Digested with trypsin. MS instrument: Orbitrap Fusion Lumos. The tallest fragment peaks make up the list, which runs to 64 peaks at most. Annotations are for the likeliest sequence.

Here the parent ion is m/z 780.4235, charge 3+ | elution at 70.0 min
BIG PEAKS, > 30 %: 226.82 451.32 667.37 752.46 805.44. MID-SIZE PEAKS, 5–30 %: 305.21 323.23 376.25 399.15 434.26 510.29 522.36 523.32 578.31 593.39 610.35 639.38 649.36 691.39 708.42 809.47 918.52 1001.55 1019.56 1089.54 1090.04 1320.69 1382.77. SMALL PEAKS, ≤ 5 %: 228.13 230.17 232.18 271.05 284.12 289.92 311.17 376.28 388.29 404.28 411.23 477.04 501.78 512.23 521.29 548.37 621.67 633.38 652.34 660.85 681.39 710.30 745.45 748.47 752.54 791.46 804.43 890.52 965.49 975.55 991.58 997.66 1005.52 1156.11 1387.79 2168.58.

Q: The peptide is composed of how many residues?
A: 17 residues.

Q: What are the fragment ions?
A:
284.12  int. PAD
305.21  tag ion
399.15  int. PADD
434.26  b1
451.32  y1
510.29  y7-H2O++
512.23  int. PADDL
521.29  b2
522.36  y2
578.31  b3
593.39  y3
652.34  y10-NH3++
660.85  y10++
691.39  b4
708.42  y4
791.46  y5-H2O
805.44  b5
809.47  y5
890.52  a6
918.52  b6
1001.55  b7-H2O
1019.56  b7
1320.69  y10

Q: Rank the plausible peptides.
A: (tmtpro)-ESGLNITPADDLTDAAK(tmtpro)
Match probability: 0.99
Other contenders: none in contention

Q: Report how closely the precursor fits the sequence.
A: The theoretical m/z is 780.4244, which gives an error of -1.1 ppm.